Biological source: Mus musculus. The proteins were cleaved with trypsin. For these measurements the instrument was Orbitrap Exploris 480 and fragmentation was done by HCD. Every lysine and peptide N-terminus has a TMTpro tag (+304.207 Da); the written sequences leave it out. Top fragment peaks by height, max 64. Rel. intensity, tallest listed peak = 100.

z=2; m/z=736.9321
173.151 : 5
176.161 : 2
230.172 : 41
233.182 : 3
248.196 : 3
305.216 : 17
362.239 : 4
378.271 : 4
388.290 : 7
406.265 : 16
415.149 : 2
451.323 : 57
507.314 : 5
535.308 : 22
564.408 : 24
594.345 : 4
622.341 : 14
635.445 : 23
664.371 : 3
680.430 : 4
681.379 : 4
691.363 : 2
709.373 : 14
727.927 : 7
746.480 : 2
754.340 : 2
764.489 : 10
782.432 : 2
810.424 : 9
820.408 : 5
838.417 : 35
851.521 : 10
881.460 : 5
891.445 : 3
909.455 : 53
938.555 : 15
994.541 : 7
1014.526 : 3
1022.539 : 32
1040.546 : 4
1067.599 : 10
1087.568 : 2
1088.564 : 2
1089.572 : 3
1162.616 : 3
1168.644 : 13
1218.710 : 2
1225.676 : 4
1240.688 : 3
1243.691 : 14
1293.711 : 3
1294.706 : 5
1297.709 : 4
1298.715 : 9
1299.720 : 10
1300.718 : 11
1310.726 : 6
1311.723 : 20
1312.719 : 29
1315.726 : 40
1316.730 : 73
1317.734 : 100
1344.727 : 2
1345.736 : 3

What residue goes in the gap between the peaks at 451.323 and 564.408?
A gap of 113.085 fits leucine or isoleucine (L/I), residue mass 113.084.

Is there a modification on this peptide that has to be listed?
No modifications to list.

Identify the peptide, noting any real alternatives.
TESSEALK
Reliability: 99%

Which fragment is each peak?
305.216 -> whole tag, 378.271 -> a1, 406.265 -> b1, 451.323 -> y1, 507.314 -> a2, 535.308 -> b2, 564.408 -> y2, 594.345 -> a3, 622.341 -> b3, 635.445 -> y3, 681.379 -> a4, 691.363 -> b4-18, 709.373 -> b4, 727.927 -> precursor-18(2+), 746.480 -> y4-18, 764.489 -> y4, 810.424 -> a5, 820.408 -> b5-18, 838.417 -> b5, 851.521 -> y5, 881.460 -> a6, 891.445 -> b6-18, 909.455 -> b6, 938.555 -> y6, 994.541 -> a7, 1022.539 -> b7, 1067.599 -> y7